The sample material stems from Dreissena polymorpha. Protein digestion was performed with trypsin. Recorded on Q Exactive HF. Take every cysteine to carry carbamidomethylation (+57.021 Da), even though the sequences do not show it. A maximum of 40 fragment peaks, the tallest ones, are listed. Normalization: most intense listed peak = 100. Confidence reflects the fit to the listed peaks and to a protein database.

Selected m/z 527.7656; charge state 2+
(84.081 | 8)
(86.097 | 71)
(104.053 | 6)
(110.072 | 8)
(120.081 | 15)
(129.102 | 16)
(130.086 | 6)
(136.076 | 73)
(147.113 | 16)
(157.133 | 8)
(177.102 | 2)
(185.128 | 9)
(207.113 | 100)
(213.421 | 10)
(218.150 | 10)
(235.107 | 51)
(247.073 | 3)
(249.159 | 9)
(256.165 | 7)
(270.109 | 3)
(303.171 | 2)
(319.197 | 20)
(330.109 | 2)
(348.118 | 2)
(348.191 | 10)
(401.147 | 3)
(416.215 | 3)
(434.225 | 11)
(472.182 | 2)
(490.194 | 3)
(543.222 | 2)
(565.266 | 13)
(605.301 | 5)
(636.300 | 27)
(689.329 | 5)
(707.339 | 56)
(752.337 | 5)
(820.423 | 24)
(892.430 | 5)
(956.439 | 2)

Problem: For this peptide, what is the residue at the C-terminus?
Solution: It is lysine (K).

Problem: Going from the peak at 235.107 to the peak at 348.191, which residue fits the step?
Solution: Spacing 113.084 -> leucine or isoleucine (L/I), residue mass 113.084.

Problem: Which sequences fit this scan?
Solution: AYIAAMDTAK
Match confidence: almost certain

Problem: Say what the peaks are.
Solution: 147.113 y1; 218.150 y2; 319.197 y3; 434.225 y4; 565.266 y5; 636.300 y6; 707.339 y7; 820.423 y8; 235.107 b2; 348.191 b3; 129.102 y1-H2O; 130.086 y1-NH3; 416.215 y4-H2O; 689.329 y7-H2O; 207.113 a2; 157.133 internal IA-CO; 185.128 internal IA; 247.073 internal MD; 256.165 internal IAA; 84.081 Imm-K-NH3; 86.097 Imm-L/I; 104.053 Imm-M; 136.076 Imm-Y

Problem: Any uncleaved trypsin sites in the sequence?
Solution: None present.

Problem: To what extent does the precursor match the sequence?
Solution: Calc. m/z 527.7655, error +0.2 ppm.

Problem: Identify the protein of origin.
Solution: 14-3-3 domain-containing protein (DPMN_189858, A0A9D4IB75), residues 155 to 164.